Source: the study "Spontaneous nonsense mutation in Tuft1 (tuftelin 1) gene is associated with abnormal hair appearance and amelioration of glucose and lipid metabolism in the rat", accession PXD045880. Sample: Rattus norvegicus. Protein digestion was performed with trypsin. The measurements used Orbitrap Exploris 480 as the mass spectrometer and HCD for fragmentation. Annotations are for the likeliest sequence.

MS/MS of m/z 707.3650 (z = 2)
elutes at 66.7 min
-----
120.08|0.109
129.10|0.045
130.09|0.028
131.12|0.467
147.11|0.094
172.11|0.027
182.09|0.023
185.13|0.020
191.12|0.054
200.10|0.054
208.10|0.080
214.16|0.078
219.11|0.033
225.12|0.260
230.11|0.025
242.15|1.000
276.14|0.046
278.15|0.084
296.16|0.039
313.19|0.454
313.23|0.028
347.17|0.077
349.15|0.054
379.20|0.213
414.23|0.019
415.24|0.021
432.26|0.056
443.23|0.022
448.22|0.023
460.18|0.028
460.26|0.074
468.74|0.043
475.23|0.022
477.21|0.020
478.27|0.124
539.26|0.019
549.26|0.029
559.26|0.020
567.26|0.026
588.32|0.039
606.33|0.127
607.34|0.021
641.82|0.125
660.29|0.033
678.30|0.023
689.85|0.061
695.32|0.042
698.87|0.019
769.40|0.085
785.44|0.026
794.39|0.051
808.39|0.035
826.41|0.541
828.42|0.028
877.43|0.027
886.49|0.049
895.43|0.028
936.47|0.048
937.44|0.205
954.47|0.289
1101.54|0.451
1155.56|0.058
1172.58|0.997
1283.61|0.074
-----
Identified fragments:
y1 +K: 147.11
y2 +M: 278.15
y3 +T: 379.20
y4 +V: 478.27
y5 +Q: 606.33
y7 +GY: 826.41
y8 +Q: 954.47
y9 +F: 1101.54
y10 +A: 1172.58
b2 +LQ: 242.15
b3 +A: 313.19
b4 +F: 460.26
b5 +Q: 588.32
b7 +GY: 808.39
y1-H2O: 129.10
y1-NH3: 130.09
y8-NH3: 937.44
y8-H2O 2+: 468.74
y11-NH3: 1283.61
y11-H2O 2+: 641.82
b2-NH3: 225.12
b3-NH3: 296.16
b4-NH3: 443.23
a2: 214.16
a4: 432.26
internal-QA-CO: 172.11
internal-AF-CO: 191.12
internal-QA: 200.10
internal-AF: 219.11
internal-FQ: 276.14
internal-QAF: 347.17
internal-QGY: 349.15
internal-GYQV: 448.22
internal-QGYQ: 477.21
immonium F: 120.08
Interpretation: LQAFQGYQVTMK [0.99]
Formula: C64H100N16O18S | Theoretical neutral mass: 1412.7122 Da | Backbone bonds with an ion: 9 of 11 | Taxon: Rattus norvegicus | Precursor neutral mass: 1412.715 Da | Stretches of unproven order: L1-Q2, G6-Y7